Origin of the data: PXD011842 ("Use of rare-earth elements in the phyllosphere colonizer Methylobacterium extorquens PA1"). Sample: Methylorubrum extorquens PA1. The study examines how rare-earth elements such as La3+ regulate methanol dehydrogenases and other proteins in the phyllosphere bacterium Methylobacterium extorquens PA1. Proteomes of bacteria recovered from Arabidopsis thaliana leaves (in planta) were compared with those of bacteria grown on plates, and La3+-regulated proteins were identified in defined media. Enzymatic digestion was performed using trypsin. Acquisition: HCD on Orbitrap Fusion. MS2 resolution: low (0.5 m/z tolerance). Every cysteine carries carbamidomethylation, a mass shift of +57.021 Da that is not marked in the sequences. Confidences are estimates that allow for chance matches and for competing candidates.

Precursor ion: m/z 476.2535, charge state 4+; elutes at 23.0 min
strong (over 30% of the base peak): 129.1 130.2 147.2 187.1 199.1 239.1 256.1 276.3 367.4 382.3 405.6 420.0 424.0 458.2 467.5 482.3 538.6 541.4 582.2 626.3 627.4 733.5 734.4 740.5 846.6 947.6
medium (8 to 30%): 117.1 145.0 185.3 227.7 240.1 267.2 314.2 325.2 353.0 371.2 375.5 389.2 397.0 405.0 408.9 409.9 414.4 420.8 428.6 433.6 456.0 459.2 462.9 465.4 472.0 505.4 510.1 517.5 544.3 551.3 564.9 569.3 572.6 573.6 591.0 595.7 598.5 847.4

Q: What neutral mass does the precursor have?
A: In daltons, 1900.985, from (m/z − 1.00728) × 4.

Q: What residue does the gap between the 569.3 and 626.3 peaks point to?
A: Taking the difference yields 57.0, in agreement with glycine (G), residue mass 57.0.

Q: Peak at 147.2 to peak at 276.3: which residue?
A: The step is 129.1; glutamate (E) has residue mass 129.0 and matches it.

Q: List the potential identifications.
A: VRPESGNSGATLSEKLEK (99%)

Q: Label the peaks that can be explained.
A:
y1	147.2
y2	276.3
y3	389.2
y4	517.5
y6	733.5
y6^2	367.4
y7	846.6
y7^2	424.0
y8	947.6
y9^2	510.1
y10^2	538.6
y11^2	582.2
b2	256.1
b4	482.3
b5	569.3
b6	626.3
b7	740.5
b8^2	414.4
b5-H2O	551.3
a3	325.2
precursor-H2O^4	472.0
b6 M+1	627.4
y7 M+1	847.4

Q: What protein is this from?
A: Serine/threonine protein kinase (KEC54_05000, A0AAX3WHY4), residues 51 to 68; number of other genes with the same peptide: 1.

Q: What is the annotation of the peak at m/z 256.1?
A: The ion b2 accounts for m/z 256.1: the first 2 residues (VR), charge 1+.

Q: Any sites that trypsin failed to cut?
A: Yes: after K15 (1 in all).